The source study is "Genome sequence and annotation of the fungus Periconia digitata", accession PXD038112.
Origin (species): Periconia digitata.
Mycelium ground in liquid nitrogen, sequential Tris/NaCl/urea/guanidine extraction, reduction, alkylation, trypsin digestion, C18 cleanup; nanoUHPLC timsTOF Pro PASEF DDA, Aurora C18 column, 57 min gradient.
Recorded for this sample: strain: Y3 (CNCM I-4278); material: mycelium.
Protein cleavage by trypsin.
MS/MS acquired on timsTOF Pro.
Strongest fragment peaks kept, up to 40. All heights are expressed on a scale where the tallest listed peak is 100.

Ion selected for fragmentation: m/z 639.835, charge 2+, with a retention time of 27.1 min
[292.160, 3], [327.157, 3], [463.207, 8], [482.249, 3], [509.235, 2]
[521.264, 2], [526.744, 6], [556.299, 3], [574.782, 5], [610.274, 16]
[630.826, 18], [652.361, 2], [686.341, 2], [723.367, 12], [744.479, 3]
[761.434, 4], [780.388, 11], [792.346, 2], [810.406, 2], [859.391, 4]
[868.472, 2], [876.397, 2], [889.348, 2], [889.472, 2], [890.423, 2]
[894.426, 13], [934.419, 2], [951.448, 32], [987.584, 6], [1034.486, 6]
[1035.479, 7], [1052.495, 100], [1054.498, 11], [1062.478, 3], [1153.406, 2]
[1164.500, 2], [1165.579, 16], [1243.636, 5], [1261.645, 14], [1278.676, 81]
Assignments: 1052.495 y10, 951.448 y9, 630.826 p-H2O++, 1165.579 y11, 610.274 y5, 894.426 y8, 723.367 y6, 780.388 y7, 463.207 y4, 1035.479 y10-NH3, 526.744 y10++, 1034.486 y10-H2O, 574.782 y11-NH3++, 556.299 b6, 482.249 b5-NH3, 934.419 y9-NH3, 652.361 b7-NH3
Interpretation: ILTGNGLFSDNK - 0.99
Formula: C56H91N15O19; Calculated mass: 1277.6616 Da; Share of listed intensity explained: 62%; Cleavages seen: 8 of 11; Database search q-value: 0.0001; Protein match: Cytochrome b-c1 complex subunit 2, mitochondrial (PDIGIT_LOCUS4020, A0A9W4U9T1); Residues: 396-407; Measured neutral mass: 1277.655 Da; Order not fixed by the main ion series: S9-K12